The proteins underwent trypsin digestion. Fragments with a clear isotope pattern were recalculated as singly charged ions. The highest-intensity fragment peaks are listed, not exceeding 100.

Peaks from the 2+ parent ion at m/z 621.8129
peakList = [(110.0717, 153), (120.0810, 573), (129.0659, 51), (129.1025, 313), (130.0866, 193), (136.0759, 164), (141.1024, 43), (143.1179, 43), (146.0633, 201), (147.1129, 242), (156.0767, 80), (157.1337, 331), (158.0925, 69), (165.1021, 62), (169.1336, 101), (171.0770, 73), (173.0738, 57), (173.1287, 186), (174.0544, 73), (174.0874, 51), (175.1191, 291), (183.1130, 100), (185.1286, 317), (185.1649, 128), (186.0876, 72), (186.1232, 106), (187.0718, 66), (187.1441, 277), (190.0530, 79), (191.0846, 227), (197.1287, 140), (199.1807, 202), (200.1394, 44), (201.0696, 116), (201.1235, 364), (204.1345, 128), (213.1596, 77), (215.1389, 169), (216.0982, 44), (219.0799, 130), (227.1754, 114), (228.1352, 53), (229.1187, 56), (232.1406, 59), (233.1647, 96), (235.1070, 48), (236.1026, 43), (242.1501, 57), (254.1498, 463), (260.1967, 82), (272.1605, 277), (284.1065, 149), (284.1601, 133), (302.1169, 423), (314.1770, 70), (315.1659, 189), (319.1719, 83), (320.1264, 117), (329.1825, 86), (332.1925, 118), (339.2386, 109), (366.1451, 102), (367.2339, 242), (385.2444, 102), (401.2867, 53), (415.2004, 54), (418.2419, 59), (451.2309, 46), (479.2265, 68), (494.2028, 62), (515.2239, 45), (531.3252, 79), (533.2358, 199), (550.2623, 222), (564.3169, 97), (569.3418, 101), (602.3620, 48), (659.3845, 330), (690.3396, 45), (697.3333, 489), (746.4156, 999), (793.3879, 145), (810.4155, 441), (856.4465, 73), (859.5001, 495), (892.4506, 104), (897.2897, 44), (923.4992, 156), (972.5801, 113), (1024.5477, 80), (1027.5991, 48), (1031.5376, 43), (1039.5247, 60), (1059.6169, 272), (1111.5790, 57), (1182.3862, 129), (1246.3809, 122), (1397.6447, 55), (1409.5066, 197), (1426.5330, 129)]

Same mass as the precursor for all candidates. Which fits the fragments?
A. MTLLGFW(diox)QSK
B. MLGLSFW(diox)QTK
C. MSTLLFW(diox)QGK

MSTLLFW(diox)QGK, candidate C. Count of matched b and y ions: 2 for A, 2 for B and 11 for C.

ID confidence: 90%
Fragment annotation:
- 120.08: imm(F)
- 697.33: y(5)
- 810.42: y(6)
- 302.12: b(3)-H2O
- 129.10: y(1)-H2O
- 147.11: y(1)
- 191.08: a(2)
- 550.26: y(4)
- 533.24: y(4)-NH3
- 130.09: y(1)-NH3
- 315.17: y(3)-NH3
- 923.50: y(7)
- 793.39: y(6)-NH3
- 219.08: b(2)
- 204.13: y(2)
- 332.19: y(3)
- 320.13: b(3)
- 201.07: b(2)-H2O
- 186.12: y(2)-H2O
- 1024.55: y(8)
- 479.23: internal-LFW(diox)
- 494.20: internal-FW(diox)Q
- 1111.58: y(9)
- 415.20: b(4)-H2O